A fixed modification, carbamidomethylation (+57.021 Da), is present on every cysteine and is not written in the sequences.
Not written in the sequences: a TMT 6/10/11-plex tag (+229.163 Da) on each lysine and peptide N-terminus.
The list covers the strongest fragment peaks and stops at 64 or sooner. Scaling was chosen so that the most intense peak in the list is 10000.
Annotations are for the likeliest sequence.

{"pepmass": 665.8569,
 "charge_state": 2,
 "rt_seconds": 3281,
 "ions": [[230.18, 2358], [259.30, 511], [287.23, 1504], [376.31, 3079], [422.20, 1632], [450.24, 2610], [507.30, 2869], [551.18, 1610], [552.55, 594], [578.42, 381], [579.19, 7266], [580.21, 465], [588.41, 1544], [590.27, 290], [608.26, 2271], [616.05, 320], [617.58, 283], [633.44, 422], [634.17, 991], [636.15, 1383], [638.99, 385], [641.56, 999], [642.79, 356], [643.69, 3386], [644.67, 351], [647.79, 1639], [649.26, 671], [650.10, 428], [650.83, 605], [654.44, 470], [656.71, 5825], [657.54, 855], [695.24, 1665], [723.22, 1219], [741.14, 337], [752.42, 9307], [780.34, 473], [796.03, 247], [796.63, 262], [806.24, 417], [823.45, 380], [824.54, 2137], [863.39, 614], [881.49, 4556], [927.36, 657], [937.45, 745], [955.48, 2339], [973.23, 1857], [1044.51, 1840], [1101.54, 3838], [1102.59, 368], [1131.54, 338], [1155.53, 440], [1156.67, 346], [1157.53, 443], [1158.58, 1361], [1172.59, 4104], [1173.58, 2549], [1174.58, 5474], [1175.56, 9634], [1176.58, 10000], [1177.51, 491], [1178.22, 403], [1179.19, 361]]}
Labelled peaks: a1 259.30, b1 287.23, y1 376.31, a2 422.20, b2 450.24, y2 507.30, a3 551.18, b3 579.19, b3 13C 580.21, y3-H2O 590.27, y3 608.26, p-H2O^2+ 656.71, y4 695.24, b5 723.22, y5 752.42, b6 824.54, y6-H2O 863.39, y6 881.49, b7-H2O 937.45, b7 955.48, y7 1044.51
Peptide call: GYEGSTMK [very high]
Modifications: only the fixed ones; Theoretical neutral mass: 1329.7004 Da; Share of listed intensity explained: 46%; Protein match: RRM domain-containing protein (PAPYR_895, A0ABQ8UY22); Position in protein: 84-91; Protein's organism: Paratrimastix pyriformis; Stretches of unproven order: none

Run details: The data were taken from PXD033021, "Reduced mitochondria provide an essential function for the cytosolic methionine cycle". Material from Paratrimastix pyriformis was analysed. Conditions of this sample: material: cells; tmt channels: differential centrifugation subcellular fractions (LOPIT). Enzyme used for proteolysis: trypsin. The fragmentation method was CID, and the measurements were made on Orbitrap Fusion. Fragment masses are of low resolution, good to about 0.5 m/z.